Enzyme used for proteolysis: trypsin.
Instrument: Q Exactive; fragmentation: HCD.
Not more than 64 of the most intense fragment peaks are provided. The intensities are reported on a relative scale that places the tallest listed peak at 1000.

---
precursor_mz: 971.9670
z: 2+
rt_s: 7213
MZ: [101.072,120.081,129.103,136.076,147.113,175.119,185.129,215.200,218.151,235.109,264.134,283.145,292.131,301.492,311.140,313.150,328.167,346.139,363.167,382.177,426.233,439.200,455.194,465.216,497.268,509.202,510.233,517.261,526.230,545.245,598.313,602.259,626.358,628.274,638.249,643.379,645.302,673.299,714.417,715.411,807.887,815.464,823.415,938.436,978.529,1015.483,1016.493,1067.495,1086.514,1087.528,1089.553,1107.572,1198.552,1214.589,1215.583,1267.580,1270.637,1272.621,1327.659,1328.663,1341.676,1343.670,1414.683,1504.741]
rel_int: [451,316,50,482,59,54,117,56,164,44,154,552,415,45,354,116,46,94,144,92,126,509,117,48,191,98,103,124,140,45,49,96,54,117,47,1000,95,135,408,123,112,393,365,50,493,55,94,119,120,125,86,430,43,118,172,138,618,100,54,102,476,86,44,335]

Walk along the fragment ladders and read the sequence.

Precursor at m/z 971.9670 and 2+, hence neutral mass 1941.919 Da.

y series, C-terminal residue first, counted from water plus a proton (19.018):
y1 147.113: +128.095 = K
y2 218.151: +71.038 = A
y 643.379: +425.228 = a stretch of undetermined residues
y 714.417: +71.038 = A
y 815.464: +101.047 = T
y 978.529: +163.065 = Y
y 1107.572: +129.043 = E
y 1270.637: +163.065 = Y
y 1341.676: +71.039 = A
y 1504.741: +163.065 = Y
MH+ minus the last y ion: 438.19 = a stretch of undetermined residues

For the b series, read from the N-terminus and start from a proton (1.007):
b2 311.140: +310.133 = perhaps F + Y (order unknown)
b3 439.200: +128.060 = Q
b4 602.259: +163.059 = Y
b5 673.299: +71.040 = A

Sequence with mass gaps: [310.133 Da]QYAYEYTA[425.228 Da]AK.

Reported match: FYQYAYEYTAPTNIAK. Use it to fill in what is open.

Gap 310.133 -> FY (310.132)
Gap 425.228 -> PTNI (425.227)
Peptide mass: 1941.915 Da (calculated).

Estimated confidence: almost certain, 99%
Matched peaks:
101.07 → Imm-Q
120.08 → Imm-F
129.10 → y_1-H2O
136.08 → Imm-Y
147.11 → y_1
185.13 → internal IA
218.15 → y_2
235.11 → internal YA
264.13 → internal YQ-CO
283.15 → a_2
292.13 → internal YQ
311.14 → b_2
313.15 → internal PTN
363.17 → internal QYA
426.23 → internal PTNI
439.20 → b_3
455.19 → internal YQY
526.23 → internal YQYA
602.26 → b_4
626.36 → y_6-NH3
643.38 → y_6
645.30 → a_5
673.30 → b_5
714.42 → y_7
815.46 → y_8
978.53 → y_9
1089.55 → y_10-H2O
1107.57 → y_10
1270.64 → y_11
1341.68 → y_12
1504.74 → y_13